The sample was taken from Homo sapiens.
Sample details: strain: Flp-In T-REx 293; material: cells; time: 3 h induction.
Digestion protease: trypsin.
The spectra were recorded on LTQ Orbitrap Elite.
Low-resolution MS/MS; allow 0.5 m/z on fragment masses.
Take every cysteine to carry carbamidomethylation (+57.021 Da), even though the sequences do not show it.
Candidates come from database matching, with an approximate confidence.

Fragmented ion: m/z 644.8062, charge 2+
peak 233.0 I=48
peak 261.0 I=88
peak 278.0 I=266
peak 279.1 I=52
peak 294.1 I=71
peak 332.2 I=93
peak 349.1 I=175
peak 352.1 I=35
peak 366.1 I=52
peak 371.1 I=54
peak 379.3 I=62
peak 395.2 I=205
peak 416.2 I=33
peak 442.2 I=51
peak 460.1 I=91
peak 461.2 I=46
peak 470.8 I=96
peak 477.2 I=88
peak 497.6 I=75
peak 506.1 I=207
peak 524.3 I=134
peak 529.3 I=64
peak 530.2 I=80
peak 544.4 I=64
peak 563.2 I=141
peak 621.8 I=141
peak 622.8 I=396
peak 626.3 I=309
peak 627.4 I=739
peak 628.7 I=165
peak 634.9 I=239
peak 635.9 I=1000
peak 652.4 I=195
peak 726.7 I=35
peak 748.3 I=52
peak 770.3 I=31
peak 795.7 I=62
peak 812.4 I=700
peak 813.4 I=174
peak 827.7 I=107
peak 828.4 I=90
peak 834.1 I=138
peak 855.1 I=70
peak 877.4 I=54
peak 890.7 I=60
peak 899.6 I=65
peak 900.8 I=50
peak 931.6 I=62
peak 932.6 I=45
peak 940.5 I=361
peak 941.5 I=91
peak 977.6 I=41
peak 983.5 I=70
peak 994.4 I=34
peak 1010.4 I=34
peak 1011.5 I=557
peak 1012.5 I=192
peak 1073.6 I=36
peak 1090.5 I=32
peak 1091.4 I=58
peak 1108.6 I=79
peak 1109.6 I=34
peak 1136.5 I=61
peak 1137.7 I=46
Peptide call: YNAQCQETIR[Label:13C(6)] (0.99)
PTMs: a heavy SILAC label on R10
Elemental formula: C46[13C]6H83N17O19S
Explained intensity: 57%
Protein match: Midkine (MDK, P21741)
Organism: Homo sapiens
Precursor neutral mass: 1287.598 Da
Assigned peaks:
261.0 b2-NH3
278.0 b2
294.1 y2
332.2 b3-NH3
349.1 b3
395.2 y3
460.1 b4-NH3
470.8 y7²⁺
477.2 b4
506.1 y8²⁺ or y4-H2O
524.3 y4
563.2 y9²⁺
635.9 prec-H2O²⁺
652.4 y5
748.3 b6-NH3
812.4 y6
813.4 y6+i
877.4 b7-NH3
940.5 y7
941.5 y7+i
994.4 y8-NH3
1011.5 y8
1012.5 y8+i
1090.5 b9-H2O
1091.4 b9-NH3